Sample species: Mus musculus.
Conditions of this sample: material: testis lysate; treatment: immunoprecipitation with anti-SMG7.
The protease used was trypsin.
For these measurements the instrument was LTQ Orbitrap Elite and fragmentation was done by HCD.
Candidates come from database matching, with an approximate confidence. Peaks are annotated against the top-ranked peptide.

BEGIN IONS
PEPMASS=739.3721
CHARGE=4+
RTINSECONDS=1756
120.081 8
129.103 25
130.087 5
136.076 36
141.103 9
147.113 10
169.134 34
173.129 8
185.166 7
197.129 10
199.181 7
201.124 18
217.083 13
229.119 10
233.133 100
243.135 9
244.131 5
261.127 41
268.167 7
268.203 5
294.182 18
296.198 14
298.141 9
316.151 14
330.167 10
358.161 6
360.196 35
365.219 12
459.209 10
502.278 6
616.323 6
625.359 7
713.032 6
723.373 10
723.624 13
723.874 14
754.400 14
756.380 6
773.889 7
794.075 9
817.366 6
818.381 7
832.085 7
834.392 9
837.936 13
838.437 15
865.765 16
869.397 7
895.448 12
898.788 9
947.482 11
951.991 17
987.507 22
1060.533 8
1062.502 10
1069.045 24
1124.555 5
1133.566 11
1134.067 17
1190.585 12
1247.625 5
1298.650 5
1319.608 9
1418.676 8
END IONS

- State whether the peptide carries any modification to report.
  Yes, specifically oxidation on M1 and dioxidation on W19.

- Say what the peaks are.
  147.113 (y1), 294.182 (y2), 365.219 (y3), 502.278 (y4), 616.323 (y5), 834.392 (y6), 947.482 (y7), 1062.502 (y8), 1319.608 (y10), 1418.676 (y11), 773.889 (y12 2+), 837.936 (y13 2+), 895.448 (y14 2+), 951.991 (y15 2+), 987.507 (y16 2+), 1069.045 (y17 2+), 713.032 (y17 3+), 1133.566 (y18 2+), 1247.625 (y20 2+), 832.085 (y20 3+), 865.765 (y21 3+), 898.788 (y22 3+), 261.127 (b2), 360.196 (b3), 129.103 (y1-H2O), 130.087 (y1-NH3), 817.366 (y6-NH3), 1060.533 (y17-NH3 2+), 1124.555 (y18-H2O 2+), 197.129 (b2-CH4SO), 296.198 (b3-CH4SO), 625.359 (b6-CH4SO), 754.400 (b7-CH4SO), 233.133 (a2), 723.373 (p-CH4SO 4+), 173.129 (internal VT-CO), 201.124 (internal VT), 217.083 (internal TD), 229.119 (internal DL), 243.135 (internal LE), 244.131 (internal DK), 298.141 (internal VTD-H2O), 316.151 (internal VTD), 330.167 (internal TDL), 358.161 (internal DLE), 459.209 (internal TDLE), 120.081 (immonium F), 136.076 (immonium Y), 723.624 (p-CH4SO 4+ iso1), 723.874 (p-CH4SO 4+ iso2), 838.437 (y13 2+ iso1), 1134.067 (y18 2+ iso1)

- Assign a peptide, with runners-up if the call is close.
  M[+15.9949]LVTDLEYALDKKVEQDLW[+31.9898]NHAFK
Certainty: 90%

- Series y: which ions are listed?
  y1, y2, y3, y4, y5, y6, y7, y8, y10, y11, y12, y13, y14, y15, y16, y17, y18, y20, y21 and y22.

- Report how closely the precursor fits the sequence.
  Since the calculated m/z is 739.3706, the error works out to +2.1 ppm.

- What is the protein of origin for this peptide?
  Nonsense-mediated mRNA decay factor SMG7 (Smg7, Q5RJH6), residues 43 to 66.

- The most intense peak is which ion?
  The annotation at m/z 233.133 is a2, which stands for the first 2 residues (ML), charge 1+, minus CO.